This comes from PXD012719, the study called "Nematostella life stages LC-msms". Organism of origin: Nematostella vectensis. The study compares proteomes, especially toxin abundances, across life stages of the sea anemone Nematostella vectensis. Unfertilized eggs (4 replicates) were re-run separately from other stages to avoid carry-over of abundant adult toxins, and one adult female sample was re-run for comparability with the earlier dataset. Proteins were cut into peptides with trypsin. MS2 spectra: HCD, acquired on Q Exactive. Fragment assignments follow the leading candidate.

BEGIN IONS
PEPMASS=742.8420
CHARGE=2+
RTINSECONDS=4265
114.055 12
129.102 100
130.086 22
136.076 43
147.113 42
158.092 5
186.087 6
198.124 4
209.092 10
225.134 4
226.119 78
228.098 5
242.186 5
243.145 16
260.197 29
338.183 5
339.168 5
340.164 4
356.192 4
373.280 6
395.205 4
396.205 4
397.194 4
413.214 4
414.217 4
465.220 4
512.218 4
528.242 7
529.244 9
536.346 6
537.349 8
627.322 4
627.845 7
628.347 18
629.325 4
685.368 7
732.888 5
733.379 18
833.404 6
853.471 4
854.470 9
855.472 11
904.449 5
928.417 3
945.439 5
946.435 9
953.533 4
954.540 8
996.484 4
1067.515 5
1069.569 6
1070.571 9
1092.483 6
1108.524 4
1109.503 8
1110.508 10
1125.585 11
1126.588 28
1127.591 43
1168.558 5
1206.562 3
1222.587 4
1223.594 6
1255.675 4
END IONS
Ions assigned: 136.076 = imm Y; 186.087 = b2; 833.404 = y6; 1168.558 = y9; 904.449 = y7; 158.092 = a2; 1067.515 = y8
Peptide call: NAMTYAHNYLMR [90%]
Mods: none; Chemical formula: C64H97N19O18S2; Monoisotopic mass: 1483.6700 Da; Precursor mass error: -0.4 ppm; Explained intensity: 10%; Bonds covered: 5 of 11; Protein: Gelsolin-like domain-containing protein (NEMVEDRAFT_v1g243391, A7S7K4); Position in protein: 331-342; Protein's organism: Nematostella vectensis; Measured neutral mass: 1483.669 Da; Order taken from the database: N1-A2, H7-R12